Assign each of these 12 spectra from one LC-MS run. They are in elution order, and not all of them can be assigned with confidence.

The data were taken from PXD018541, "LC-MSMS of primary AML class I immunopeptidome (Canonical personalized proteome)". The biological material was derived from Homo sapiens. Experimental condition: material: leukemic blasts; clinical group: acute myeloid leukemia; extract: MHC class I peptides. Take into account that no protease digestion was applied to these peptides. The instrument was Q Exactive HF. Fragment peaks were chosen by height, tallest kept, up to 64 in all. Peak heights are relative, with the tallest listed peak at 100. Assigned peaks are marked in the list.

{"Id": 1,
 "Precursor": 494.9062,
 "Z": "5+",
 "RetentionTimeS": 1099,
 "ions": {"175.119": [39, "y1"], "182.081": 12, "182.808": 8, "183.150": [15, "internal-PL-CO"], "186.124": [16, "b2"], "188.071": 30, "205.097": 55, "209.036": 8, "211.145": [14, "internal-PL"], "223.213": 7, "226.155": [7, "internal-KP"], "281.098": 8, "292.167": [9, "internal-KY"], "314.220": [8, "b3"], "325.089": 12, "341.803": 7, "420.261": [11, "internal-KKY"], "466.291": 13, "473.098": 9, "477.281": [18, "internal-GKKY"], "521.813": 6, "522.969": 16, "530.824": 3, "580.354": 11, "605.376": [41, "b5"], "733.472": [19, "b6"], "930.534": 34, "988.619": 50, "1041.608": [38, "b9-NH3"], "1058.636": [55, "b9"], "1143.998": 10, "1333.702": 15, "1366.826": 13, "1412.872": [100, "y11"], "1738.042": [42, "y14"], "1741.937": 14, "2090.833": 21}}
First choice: KGKKYKPLDLRPKKTRAMRR [90%]
Neutral mass: 2469.495 Da

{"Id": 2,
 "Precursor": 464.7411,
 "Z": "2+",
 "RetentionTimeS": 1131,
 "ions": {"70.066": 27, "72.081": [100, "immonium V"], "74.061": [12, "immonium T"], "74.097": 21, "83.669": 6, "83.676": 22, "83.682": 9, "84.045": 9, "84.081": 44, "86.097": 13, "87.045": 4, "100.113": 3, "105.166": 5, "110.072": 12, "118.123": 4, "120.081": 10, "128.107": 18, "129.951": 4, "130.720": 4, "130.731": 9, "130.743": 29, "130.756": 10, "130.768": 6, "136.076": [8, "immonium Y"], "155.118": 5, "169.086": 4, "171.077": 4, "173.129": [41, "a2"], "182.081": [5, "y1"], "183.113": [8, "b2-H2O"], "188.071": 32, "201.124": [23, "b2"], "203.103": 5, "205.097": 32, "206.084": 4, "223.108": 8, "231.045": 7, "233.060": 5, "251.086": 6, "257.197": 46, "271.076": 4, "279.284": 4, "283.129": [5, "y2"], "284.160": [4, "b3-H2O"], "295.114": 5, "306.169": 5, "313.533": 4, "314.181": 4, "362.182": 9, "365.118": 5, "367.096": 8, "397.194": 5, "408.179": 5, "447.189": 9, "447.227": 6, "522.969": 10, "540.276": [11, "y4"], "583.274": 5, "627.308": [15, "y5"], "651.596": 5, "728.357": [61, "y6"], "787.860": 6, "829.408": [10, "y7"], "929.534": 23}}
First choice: VTTSTRTY [98%]
Neutral mass: 927.468 Da

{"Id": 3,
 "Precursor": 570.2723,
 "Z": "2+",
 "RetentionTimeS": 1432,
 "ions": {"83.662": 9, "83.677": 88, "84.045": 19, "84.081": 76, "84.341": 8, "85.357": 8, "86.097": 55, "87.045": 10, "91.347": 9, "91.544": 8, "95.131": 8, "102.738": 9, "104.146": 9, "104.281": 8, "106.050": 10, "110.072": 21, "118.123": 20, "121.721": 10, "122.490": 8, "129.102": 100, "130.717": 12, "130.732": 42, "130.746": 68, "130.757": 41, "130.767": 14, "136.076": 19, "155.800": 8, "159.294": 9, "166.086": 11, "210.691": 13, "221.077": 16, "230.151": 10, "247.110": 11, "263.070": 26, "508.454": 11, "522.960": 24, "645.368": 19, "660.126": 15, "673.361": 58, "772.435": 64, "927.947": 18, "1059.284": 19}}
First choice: unidentified
Neutral mass: 1138.530 Da

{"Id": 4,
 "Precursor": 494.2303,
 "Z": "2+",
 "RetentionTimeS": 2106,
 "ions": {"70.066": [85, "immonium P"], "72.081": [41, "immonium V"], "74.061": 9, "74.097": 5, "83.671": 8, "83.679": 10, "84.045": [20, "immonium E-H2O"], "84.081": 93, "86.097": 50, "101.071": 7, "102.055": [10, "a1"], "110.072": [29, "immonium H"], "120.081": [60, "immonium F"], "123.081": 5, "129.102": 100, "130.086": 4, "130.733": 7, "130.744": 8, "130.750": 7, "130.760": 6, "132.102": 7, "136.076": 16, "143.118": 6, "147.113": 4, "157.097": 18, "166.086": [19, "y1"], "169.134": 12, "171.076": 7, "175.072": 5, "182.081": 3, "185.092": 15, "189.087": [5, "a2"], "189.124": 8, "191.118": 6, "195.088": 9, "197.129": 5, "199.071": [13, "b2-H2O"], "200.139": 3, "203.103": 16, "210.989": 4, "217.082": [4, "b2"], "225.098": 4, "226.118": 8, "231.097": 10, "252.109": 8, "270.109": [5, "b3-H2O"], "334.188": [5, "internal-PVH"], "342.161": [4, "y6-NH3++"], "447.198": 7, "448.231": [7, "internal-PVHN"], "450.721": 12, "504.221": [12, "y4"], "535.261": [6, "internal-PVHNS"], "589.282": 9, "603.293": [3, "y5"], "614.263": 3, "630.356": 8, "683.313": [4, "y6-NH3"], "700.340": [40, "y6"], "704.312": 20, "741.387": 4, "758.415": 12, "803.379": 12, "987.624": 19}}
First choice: ESAPVHNSF [95%]
Neutral mass: 986.446 Da

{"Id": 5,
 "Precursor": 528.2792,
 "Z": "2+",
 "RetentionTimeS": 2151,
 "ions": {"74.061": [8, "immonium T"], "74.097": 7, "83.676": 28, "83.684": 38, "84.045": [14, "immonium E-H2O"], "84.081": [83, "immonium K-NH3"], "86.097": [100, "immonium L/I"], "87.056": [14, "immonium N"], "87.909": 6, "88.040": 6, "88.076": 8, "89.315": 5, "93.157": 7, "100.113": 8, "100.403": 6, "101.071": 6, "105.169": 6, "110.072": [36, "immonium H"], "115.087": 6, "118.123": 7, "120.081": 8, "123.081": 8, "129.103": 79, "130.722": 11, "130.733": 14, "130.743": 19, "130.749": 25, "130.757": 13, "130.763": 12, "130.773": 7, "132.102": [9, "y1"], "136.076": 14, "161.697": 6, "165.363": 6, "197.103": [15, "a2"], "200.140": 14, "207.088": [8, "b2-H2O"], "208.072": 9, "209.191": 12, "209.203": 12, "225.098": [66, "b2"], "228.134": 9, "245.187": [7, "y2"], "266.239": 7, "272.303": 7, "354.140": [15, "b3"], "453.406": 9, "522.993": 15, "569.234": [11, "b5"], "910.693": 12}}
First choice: SHENTKNLL [75%] / anything else [25%]
Neutral mass: 1054.544 Da

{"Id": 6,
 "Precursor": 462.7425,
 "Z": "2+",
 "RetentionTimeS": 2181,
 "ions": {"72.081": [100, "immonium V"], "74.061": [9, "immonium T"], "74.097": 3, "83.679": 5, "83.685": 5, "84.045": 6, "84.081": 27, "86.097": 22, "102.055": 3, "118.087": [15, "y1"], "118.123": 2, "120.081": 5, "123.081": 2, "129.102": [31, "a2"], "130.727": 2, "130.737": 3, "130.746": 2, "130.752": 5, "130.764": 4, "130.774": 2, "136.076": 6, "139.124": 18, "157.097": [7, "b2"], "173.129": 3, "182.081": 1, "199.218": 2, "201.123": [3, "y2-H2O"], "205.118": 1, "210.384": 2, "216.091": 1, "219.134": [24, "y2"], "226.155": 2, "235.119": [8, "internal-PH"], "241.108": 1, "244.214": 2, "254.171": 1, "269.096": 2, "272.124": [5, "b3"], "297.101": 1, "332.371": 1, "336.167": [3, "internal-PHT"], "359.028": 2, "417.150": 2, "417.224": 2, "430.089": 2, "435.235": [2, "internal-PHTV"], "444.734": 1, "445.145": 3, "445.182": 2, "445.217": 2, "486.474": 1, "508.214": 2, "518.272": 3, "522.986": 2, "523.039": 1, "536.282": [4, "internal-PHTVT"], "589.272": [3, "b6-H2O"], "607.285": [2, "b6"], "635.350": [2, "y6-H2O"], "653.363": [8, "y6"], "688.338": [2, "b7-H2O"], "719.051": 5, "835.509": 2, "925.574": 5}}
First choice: VGDPHTVTV [85%] / anything else [15%]
Neutral mass: 923.470 Da

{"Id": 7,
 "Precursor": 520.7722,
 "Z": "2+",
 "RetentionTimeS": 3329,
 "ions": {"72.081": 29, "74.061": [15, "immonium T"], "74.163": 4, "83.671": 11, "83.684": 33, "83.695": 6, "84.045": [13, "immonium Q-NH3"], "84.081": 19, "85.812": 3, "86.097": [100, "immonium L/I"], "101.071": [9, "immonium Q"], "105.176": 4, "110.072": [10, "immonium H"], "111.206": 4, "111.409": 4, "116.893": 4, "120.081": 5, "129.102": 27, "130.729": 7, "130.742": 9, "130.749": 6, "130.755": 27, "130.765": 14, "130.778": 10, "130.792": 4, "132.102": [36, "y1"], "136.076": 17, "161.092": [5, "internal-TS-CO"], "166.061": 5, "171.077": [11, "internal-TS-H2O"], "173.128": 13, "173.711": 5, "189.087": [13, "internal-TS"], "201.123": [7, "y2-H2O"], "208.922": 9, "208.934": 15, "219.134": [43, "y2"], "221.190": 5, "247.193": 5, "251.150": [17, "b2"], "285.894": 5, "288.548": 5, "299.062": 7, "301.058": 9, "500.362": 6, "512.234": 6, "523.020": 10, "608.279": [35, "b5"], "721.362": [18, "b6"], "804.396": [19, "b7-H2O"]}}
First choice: IHDNQLTSL [90%]
Neutral mass: 1039.530 Da

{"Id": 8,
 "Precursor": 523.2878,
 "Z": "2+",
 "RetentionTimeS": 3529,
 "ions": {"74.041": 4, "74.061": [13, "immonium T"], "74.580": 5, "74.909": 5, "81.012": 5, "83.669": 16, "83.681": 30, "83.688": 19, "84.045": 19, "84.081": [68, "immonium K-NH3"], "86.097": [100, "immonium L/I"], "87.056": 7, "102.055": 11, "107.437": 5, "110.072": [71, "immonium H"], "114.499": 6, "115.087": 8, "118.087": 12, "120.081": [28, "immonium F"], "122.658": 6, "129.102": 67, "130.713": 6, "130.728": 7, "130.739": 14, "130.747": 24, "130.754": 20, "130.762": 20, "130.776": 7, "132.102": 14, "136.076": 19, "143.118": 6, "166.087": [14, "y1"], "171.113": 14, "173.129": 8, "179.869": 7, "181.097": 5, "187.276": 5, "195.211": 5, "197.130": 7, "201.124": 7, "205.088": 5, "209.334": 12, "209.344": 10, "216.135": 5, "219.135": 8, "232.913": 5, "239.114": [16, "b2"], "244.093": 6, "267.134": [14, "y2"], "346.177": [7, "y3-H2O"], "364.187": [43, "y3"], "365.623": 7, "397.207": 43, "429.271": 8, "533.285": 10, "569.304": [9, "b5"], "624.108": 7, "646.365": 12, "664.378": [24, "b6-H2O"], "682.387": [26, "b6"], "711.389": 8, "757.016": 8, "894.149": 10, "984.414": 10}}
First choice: HTKTTLPTF [90%]
Neutral mass: 1044.561 Da

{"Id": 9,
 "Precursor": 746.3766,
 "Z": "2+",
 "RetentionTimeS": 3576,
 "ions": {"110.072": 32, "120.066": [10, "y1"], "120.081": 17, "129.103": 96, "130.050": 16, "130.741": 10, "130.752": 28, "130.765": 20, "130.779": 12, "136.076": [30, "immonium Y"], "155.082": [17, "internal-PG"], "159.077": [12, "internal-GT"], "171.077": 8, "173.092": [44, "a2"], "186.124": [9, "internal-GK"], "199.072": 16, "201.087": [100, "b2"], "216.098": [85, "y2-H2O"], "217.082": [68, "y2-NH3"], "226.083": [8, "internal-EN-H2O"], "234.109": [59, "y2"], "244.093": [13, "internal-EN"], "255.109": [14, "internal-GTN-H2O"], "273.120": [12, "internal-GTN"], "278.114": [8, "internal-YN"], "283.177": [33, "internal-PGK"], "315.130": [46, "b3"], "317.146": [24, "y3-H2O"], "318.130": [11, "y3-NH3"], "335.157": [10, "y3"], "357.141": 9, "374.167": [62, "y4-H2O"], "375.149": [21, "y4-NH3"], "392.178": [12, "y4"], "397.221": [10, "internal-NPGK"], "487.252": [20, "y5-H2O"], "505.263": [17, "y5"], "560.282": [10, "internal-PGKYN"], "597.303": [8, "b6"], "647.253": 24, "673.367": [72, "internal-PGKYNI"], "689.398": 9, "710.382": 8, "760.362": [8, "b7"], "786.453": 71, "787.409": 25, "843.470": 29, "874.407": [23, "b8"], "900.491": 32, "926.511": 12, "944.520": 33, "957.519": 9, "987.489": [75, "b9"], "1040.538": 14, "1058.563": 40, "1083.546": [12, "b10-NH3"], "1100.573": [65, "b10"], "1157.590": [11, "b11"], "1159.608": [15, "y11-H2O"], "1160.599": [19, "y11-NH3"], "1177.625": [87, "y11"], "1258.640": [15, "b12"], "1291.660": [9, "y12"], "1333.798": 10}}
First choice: AENPGKYNILGTNT [99%]
Neutral mass: 1490.739 Da

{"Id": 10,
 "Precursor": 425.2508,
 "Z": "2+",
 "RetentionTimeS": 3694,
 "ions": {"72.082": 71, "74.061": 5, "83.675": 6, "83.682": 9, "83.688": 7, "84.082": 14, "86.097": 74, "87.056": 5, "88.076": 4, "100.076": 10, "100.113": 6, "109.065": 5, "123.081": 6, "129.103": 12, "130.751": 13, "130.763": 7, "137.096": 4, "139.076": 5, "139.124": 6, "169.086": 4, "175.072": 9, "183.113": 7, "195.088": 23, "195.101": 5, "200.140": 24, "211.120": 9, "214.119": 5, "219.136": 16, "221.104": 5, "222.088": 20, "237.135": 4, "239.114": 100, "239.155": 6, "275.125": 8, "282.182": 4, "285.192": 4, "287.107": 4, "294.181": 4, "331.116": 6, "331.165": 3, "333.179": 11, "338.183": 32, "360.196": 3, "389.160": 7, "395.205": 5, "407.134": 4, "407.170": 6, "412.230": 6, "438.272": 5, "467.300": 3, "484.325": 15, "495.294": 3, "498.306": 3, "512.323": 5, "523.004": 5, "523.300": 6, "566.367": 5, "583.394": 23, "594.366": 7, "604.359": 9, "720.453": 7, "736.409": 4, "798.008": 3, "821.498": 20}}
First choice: no peptide assigned
Neutral mass: 848.487 Da

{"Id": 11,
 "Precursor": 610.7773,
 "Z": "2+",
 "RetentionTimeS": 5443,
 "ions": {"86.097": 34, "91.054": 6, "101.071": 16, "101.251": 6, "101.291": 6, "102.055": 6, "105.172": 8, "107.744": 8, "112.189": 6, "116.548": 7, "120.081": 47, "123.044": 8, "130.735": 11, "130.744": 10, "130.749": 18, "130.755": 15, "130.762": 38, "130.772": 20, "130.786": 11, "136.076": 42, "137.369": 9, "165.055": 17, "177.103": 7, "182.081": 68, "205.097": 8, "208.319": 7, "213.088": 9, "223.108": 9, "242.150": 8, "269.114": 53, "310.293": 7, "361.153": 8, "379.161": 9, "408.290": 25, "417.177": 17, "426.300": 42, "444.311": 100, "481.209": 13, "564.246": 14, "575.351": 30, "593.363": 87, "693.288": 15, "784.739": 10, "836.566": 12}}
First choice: unknown
Neutral mass: 1219.540 Da

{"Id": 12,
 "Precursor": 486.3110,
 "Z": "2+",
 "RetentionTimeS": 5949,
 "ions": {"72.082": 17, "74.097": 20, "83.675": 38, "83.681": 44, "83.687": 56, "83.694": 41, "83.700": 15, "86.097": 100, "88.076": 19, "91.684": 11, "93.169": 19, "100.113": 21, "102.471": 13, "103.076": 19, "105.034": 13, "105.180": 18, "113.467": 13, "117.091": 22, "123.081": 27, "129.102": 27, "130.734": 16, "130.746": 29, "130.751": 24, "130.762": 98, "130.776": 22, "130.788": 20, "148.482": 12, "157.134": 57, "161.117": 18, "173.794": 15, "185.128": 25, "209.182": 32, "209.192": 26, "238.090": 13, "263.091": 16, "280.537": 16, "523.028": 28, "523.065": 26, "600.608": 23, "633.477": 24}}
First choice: no peptide assigned
Neutral mass: 970.607 Da